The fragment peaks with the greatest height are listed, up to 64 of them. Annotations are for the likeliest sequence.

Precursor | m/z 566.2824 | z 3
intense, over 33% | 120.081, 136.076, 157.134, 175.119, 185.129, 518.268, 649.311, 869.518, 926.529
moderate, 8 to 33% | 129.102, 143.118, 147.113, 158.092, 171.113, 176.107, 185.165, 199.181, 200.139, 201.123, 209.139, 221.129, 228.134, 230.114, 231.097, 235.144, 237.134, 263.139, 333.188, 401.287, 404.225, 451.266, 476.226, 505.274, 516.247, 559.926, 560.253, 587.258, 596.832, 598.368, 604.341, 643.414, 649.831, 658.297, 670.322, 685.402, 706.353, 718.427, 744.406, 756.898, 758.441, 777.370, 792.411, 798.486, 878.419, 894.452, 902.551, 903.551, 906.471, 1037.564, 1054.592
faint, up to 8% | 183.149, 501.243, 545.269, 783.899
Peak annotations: y1 175.119; y3 333.188; y5 518.268; y7 777.370; y8 878.419; b6 649.311; b7 706.353; y1-NH3 158.092; y5-NH3 501.243; y10-NH3 2+ 516.247; a2 221.129; internal-VAG 228.134; immonium F 120.081
Candidate peptides: {"FTTEVAGITQMGQTGR": "probable, 90%"}
Modified residues: none
Calculated monoisotopic mass: 1695.8250 Da
Explained intensity: 29%
Backbone bonds with an ion: 7 of 15
Neutral mass: 1695.825 Da
Probable co-eluting peptide: LAASYHQPADLEIIR [z=3] - b2 185.129; y3 401.287; y5 643.414; y6 758.441; y8 926.529; y9 1054.592

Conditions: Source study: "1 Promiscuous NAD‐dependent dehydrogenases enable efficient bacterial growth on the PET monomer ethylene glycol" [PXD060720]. Organism of origin: Paracoccus denitrificans SD1. Recorded for this sample: material: cells. The digesting enzyme was trypsin. Tandem mass spectra were obtained on Orbitrap Exploris 480 by means of HCD fragmentation.